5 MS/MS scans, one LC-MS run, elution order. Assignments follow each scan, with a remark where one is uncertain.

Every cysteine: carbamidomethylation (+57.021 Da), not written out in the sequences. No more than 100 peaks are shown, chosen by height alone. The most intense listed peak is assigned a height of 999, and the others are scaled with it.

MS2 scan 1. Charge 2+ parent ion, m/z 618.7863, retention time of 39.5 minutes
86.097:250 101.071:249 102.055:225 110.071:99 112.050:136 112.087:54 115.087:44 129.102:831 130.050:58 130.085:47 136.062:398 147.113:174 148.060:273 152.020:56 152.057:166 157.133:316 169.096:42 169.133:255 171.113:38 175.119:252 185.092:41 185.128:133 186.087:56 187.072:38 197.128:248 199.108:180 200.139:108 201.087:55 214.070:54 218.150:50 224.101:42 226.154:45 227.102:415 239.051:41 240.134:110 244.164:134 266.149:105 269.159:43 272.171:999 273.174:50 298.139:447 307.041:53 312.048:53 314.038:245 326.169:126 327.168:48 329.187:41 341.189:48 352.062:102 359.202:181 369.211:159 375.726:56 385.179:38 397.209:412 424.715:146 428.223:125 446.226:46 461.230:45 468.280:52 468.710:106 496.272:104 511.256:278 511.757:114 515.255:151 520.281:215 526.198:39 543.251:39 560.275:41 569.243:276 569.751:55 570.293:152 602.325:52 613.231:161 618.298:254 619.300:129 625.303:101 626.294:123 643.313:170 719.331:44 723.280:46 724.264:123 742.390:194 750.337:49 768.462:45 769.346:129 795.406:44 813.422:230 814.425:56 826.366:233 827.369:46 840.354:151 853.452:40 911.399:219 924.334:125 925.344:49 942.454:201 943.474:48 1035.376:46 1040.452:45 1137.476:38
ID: VPEAVQSSS[Phospho]PR
Match probability: 0.80
Other candidates: VPEAVQSS[Phospho]SPR [0.20]
Localization is not certain.
Neutral mass: 1235.558 Da
Peaks accounted for for the first candidate:
101.071 → immonium Q
102.055 → immonium E
112.087 → immonium R-17
169.133 → a2
175.119 → y1
197.128 → b2
272.171 → y2
273.174 → y2 13C
298.139 → PEA internal
326.169 → b3
341.189 → y3-98
369.211 → a4
397.209 → b4
428.223 → y4-98
468.280 → a5
496.272 → b5
515.255 → y5-98
526.198 → y4
569.243 → y10^2
613.231 → y5
643.313 → y6-98
723.280 → y6-18
724.264 → y6-17
742.390 → y7-98
813.422 → y8-98
814.425 → y8-98 13C
840.354 → y7
911.399 → y8
942.454 → y9-98
1040.452 → y9
1137.476 → y10

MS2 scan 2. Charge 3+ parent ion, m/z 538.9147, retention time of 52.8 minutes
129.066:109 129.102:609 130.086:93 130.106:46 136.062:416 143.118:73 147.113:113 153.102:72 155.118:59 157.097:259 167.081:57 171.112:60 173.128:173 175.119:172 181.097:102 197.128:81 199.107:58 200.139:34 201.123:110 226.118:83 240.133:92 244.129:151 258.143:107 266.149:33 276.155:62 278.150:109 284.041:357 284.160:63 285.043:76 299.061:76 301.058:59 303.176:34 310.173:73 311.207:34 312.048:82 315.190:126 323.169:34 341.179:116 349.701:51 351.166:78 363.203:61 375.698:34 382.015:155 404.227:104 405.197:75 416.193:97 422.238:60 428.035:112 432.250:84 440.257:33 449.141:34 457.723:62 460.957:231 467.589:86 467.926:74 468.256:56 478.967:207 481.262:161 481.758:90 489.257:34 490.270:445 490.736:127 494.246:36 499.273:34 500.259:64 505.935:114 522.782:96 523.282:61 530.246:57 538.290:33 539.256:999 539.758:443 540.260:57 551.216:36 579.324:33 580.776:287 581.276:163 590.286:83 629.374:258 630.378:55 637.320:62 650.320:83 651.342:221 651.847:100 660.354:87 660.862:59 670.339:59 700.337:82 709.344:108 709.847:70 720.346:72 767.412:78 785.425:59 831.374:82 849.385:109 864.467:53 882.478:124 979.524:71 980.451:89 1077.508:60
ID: VGSLT[Phospho]PPSS[Phospho]PKTQR
Match probability: 0.95
Modifications: phosphorylation on T5 and phosphorylation on S9 | Neutral mass: 1613.722 Da
Peaks accounted for:
129.102 → a2
130.106 → a2 13C
157.097 → b2
175.119 → y1
226.118 → b3-18
240.133 → GSL-18 internal
244.129 → b3
258.143 → GSL internal
303.176 → y2
315.190 → y5^2
349.701 → y6-98^2
404.227 → y3
449.141 → PPSS[Phospho] internal
490.270 → y9-98^2
490.736 → y8^2
580.776 → y10-98^2
581.276 → y10-98^2 13C
629.374 → y5
630.378 → y5 13C
637.320 → y11-98^2
709.344 → y13-98^2
709.847 → y13-98^2 13C
785.425 → y7-98
882.478 → y8-98
979.524 → y9-98
980.451 → y8
1077.508 → y9

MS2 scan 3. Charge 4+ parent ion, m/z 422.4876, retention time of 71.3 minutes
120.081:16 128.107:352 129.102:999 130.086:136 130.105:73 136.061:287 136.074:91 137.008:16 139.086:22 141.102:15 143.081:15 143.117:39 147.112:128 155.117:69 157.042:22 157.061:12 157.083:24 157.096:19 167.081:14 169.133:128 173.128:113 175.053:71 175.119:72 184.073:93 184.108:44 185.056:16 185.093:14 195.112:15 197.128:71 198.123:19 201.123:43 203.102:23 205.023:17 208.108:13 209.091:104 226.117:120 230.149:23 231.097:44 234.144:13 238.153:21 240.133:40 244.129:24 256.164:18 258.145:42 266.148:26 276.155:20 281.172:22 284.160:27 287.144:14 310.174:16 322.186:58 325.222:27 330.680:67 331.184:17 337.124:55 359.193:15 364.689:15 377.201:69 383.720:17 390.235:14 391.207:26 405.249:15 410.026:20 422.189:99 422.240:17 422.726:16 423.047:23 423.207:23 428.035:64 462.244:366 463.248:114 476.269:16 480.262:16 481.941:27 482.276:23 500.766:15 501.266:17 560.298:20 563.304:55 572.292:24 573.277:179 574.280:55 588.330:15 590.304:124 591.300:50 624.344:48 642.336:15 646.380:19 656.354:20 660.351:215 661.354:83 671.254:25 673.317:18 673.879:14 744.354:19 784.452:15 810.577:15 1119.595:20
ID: DKPVKTETKPSVTEK
Match probability: 0.99
Modifications: none | Neutral mass: 1685.921 Da
Peaks accounted for:
129.102 → y1-18
130.086 → y1-17
130.105 → y1-18 13C
147.112 → y1
226.117 → b2-18
244.129 → b2
258.145 → y2-18
266.148 → PSV-18 internal
276.155 → y2
284.160 → PSV internal
325.222 → KPV internal
330.680 → y6^2
331.184 → y6^2 13C
359.193 → y3-18
377.201 → y3
391.207 → b7-17^2
476.269 → y4
481.941 → y13^3
482.276 → y13^3 13C
500.766 → y9-18^2
501.266 → y9-17^2
560.298 → y10^2
563.304 → y5
624.344 → y11^2
642.336 → y6-18
660.351 → y6
661.354 → y6 13C
673.879 → y12^2
1119.595 → y10

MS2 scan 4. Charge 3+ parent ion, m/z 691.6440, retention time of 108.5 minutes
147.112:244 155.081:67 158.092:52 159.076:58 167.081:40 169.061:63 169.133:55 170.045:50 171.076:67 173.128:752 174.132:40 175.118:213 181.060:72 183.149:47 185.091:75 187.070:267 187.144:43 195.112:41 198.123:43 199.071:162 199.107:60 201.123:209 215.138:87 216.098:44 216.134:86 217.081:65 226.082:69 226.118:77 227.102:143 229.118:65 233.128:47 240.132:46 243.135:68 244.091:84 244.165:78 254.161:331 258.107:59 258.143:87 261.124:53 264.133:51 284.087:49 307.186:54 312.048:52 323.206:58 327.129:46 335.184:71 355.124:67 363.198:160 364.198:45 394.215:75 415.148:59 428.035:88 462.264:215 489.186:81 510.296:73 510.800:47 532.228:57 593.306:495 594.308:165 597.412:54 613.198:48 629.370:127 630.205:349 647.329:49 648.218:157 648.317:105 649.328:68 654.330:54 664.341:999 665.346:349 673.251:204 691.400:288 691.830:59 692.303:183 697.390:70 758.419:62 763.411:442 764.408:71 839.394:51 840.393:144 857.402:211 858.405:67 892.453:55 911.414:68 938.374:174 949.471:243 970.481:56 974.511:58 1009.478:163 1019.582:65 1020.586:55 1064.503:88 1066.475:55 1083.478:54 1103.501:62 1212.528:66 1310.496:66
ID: RPAS[Phospho]PYGEADGEVAMVTSR
Match probability: 0.99
Modifications: phosphorylation on S4 | Neutral mass: 2071.910 Da
Peaks accounted for:
158.092 → y1-17
159.076 → GE-28 internal
169.061 → GE-18 internal
173.128 → VT-28 internal
174.132 → VT-28 internal 13C
175.118 → y1
187.070 → GE internal
201.123 → VT internal
229.118 → EV internal
233.128 → PY-28 internal
244.091 → ADG internal
254.161 → b2
258.107 → GEA internal
261.124 → PY internal
307.186 → b3-18
363.198 → y3
364.198 → y3 13C
394.215 → b4-98
462.264 → y4
593.306 → y5
594.308 → y5 13C
654.330 → b6-98
664.341 → y6
665.346 → y6 13C
763.411 → y7
840.393 → b8-98
857.402 → b17-98^2
892.453 → y8
938.374 → b8
949.471 → y9
1064.503 → y10
1083.478 → b11-98
1212.528 → b12-98
1310.496 → b12

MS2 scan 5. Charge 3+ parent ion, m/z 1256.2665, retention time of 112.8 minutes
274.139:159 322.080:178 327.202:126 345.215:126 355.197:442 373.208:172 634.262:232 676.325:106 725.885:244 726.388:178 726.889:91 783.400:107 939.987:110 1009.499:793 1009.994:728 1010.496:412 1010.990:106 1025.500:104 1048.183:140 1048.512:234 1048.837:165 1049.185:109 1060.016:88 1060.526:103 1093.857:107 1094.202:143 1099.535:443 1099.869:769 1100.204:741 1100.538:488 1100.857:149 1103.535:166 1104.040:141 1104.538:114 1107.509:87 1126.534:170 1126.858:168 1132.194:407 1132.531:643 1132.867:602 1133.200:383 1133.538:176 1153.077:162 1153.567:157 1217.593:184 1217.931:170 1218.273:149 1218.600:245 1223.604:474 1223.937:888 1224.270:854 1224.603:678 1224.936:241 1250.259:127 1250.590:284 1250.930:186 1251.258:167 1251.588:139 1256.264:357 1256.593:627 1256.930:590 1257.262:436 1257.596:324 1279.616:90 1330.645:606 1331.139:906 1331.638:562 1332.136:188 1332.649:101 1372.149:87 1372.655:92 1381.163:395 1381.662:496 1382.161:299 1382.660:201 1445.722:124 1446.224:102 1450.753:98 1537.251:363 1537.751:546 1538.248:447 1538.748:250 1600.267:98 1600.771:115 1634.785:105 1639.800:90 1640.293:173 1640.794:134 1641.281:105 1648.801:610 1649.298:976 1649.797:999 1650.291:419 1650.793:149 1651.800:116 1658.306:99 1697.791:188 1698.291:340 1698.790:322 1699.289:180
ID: ATTVPGS[Phospho]PSKTPEEVSTPPEEDRLYLQTPTSSER
Match probability: 0.95
Modifications: phosphorylation on S7 | Neutral mass: 3765.778 Da
Peaks accounted for:
274.139 → b3
322.080 → PGS[Phospho] internal
327.202 → KTP internal
345.215 → a4
355.197 → b4-18
373.208 → b4
634.262 → PGS[Phospho]PSK internal
676.325 → y6
725.885 → y12^2
726.388 → y12^2 13C
726.889 → y12^2 13C2
783.400 → y13^2
1009.499 → y17^2
1009.994 → y17^2 13C
1010.496 → y17^2 13C2
1010.990 → y17^2 13C3
1060.016 → y18^2
1060.526 → y18^2 13C
1103.535 → y19^2
1104.040 → y19^2 13C
1104.538 → y19^2 13C2
1107.509 → b11
1153.077 → y20^2
1217.593 → y21^2
1223.604 → prec-98^3
1223.937 → prec-98^3 13C
1224.270 → prec-98^3 13C2
1224.603 → prec-98^3 13C3
1250.259 → prec-18^3
1250.590 → prec-18^3 13C
1250.930 → prec-18^3 13C2
1251.258 → prec-18^3 13C3
1256.264 → prec^3
1256.593 → prec^3 13C
1256.930 → prec^3 13C2
1257.262 → prec^3 13C3
1330.645 → y23^2
1331.139 → y23^2 13C
1331.638 → y23^2 13C2
1332.136 → y23^2 13C3
1372.149 → y24-18^2
1372.655 → y24-18^2 13C
1381.163 → y24^2
1381.662 → y24^2 13C
1382.161 → y24^2 13C2
1382.660 → y24^2 13C3
1450.753 → y12
1537.251 → y27^2
1537.751 → y27^2 13C
1538.248 → y27^2 13C2
1538.748 → y27^2 13C3
1600.267 → y29-98^2
1600.771 → y29-98^2 13C
1639.800 → b31-98^2
1640.293 → b31-98^2 13C
1640.794 → b31-98^2 13C2
1648.801 → y30-98^2
1649.298 → y30-98^2 13C
1649.797 → y30-98^2 13C2
1650.291 → y30-98^2 13C3
1697.791 → y30^2
1698.291 → y30^2 13C
1698.790 → y30^2 13C2
1699.289 → y30^2 13C3

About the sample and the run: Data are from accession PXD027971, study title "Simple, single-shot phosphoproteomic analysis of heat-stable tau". The study's record names Macaca mulatta and Rattus norvegicus. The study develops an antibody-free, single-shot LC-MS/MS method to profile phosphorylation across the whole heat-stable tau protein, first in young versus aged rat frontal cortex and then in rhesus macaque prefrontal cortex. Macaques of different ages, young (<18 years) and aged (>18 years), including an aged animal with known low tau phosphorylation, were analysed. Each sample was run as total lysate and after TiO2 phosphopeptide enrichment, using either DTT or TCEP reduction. The enzyme used for digestion was trypsin. The instrument was Q Exactive.